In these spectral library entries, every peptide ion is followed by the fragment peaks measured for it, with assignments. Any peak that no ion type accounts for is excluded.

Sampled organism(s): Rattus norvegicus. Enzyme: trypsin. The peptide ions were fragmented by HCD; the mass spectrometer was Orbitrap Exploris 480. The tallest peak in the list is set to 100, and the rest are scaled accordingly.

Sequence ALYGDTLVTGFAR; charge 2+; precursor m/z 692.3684
120.081	9	immonium F
136.075	62	immonium Y
157.134	32	a2
173.129	6	internal-VT-CO
175.119	8	y1
185.129	14	b2
201.122	2	internal-VT
221.092	5	internal-YG
246.155	4	y2
249.160	5	internal-LY-CO
274.103	4	internal-GDT
277.154	3	internal-LY
336.119	18	internal-YGD
373.220	4	y7-H2O^2
437.168	5	internal-YGDT
449.206	2	internal-LYGD
450.245	18	y4
551.293	61	y5
650.362	71	y6
763.446	39	y7
864.493	49	y8
961.502	3	y9-H2O
979.521	29	y9
1018.531	8	y10-H2O
1036.542	100	y10
1181.588	3	y11-H2O
1199.605	65	y11
Certainty: confident

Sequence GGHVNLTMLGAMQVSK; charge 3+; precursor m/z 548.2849
110.071	12	immonium H
129.101	7	y1-H2O
147.113	7	y1
234.145	10	y2
252.110	8	b3
260.106	15	internal-GAM
333.215	9	y3
351.176	9	b4
388.168	13	internal-GAMQ
444.247	11	y4-NH3
461.273	10	y4
465.223	16	b5
550.307	7	a6
578.305	27	b6
592.312	22	y5
661.343	39	b7-H2O
662.338	14	b7-NH3
663.353	18	y6
679.356	30	b7
720.371	100	y7
792.385	18	b8-H2O
810.390	27	b8
833.453	31	y8
964.500	16	y9
Certainty: confident

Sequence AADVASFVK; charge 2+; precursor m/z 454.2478
115.086	50	a2
120.081	30	immonium F
129.101	17	y1-H2O
143.081	34	b2
246.181	26	y2
258.107	36	b3
393.253	23	y3
480.284	26	y4
551.323	81	y5
650.381	43	y6
765.418	100	y7
836.451	26	y8
Certainty: confident

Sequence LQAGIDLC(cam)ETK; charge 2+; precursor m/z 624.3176
129.101	29	y1-H2O
225.126	17	b2-NH3
242.151	37	b2
537.238	19	y4
650.323	24	y5
765.343	35	y6
935.449	46	y8
1006.486	100	y9
1117.516	20	y10-NH3
Certainty: confident

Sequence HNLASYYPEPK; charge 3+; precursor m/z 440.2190
110.071	11	immonium H
129.102	17	y1-H2O
130.086	5	y1-NH3
136.075	100	immonium Y
147.113	8	y1
226.154	8	y2-H2O
227.103	9	internal-PE
244.166	74	y2
252.109	11	b2
347.181	10	b3-H2O
355.199	14	y3-H2O
365.192	17	b3
390.169	5	internal-YPE
436.231	15	b4
470.264	44	y4
505.248	27	b5-H2O
523.265	16	b5
633.321	14	y5
668.317	18	b6-H2O
669.304	9	b6-NH3
686.319	16	b6
883.419	6	y7
Certainty: confident

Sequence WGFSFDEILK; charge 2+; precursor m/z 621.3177
120.081	32	immonium F
159.091	87	immonium W
244.108	38	b2
260.197	36	y2
373.284	17	y3
479.176	26	internal-SFDE
502.325	21	y4
617.348	25	y5
764.415	35	y6
833.452	15	y7-H2O
851.449	74	y7
998.522	30	y8
1055.541	100	y9
Certainty: fairly confident